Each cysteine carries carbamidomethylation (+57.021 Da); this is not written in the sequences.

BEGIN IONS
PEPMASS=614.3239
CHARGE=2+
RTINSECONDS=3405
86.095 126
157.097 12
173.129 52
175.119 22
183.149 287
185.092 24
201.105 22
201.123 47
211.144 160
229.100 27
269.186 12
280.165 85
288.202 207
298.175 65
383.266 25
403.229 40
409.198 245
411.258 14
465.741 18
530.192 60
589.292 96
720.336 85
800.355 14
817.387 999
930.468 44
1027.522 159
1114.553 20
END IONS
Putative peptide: ISPLPMADDLR (very high)
Mods: none
Formula: C53H90N14O17S
Monoisotopic mass: 1226.6329 Da
Error: +0.3 ppm
Protein: Mannosyl-oligosaccharide glucosidase (SMACR_02453, A0A8S8ZVH8)
Taxon: Sordaria macrospora
Peak assignments: {"y1": 175.119, "y2": 288.202, "y3": 403.229, "y5": 589.292, "y6": 720.336, "y7": 817.387, "y7^2": 409.198, "y8": 930.468, "y8^2": 465.741, "y9": 1027.522, "y10": 1114.553, "b2": 201.123, "b3": 298.175, "b4": 411.258, "y7-NH3": 800.355, "b3-H2O": 280.165, "a2": 173.129, "a4": 383.266, "int SP-CO": 157.097, "int PL-CO": 183.149, "int SP": 185.092, "int PM-CO": 201.105, "int PL": 211.144, "int PM": 229.100, "int PMADD": 530.192, "L/I immonium": 86.095}

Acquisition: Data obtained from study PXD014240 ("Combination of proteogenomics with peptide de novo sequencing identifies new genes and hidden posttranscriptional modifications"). Source organism: Sordaria macrospora. The sample: strain: R19027 (wild type); genotype: wild type; genome: PRJNA391581; material: mycelium; time: 7 days; medium: BMM liquid medium; method: trypsin digestion, pH 8. The proteins were cleaved with trypsin.